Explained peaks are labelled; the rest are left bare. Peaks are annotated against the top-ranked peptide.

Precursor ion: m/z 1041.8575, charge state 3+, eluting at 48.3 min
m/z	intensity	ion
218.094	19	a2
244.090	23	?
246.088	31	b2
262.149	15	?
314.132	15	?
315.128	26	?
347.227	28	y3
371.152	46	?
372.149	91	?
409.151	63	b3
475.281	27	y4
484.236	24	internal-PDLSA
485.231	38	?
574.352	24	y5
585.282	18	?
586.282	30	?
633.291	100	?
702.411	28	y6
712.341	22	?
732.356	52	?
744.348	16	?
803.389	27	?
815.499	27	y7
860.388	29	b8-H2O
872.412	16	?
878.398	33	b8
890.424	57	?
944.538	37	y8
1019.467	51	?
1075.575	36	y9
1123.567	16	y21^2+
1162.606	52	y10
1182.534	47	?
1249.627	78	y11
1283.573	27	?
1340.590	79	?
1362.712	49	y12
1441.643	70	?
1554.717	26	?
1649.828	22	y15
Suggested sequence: NMYPASTIPDLSAIDTALSSMELQVQSIK
Match probability: 99%
Error: -0.3 ppm
Cleavages seen: 14 of 28
Precursor neutral mass: 3122.551 Da

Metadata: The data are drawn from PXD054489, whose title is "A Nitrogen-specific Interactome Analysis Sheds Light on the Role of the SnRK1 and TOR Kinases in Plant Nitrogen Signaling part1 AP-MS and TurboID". The biological material was derived from Arabidopsis thaliana. The study maps nitrogen-dependent interactomes of the SnRK1 and TOR kinase complexes in Arabidopsis PSB-D cell suspension cultures. Bait fusions were analysed by GSrhino affinity purification or TurboID proximity labeling, in triplicate, under 48 h nitrogen starvation or after 1 mM KNO3 repletion (15 min or 1 h), with wild-type or GFP-TurboID negative controls. Digestion enzyme: trypsin. Spectrometer: Q Exactive.